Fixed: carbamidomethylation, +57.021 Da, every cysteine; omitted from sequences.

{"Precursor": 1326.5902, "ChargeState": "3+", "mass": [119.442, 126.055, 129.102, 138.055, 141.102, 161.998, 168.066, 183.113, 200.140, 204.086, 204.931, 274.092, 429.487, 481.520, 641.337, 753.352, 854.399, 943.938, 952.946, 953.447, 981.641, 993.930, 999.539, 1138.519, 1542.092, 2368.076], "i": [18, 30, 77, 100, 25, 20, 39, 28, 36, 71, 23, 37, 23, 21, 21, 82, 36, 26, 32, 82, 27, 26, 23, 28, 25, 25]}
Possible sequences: no confident match

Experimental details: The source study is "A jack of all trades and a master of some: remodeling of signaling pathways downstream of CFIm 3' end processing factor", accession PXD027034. The sample derives from Homo sapiens. The sample: material: cultured cells (cell line). Acquired on Q Exactive HF.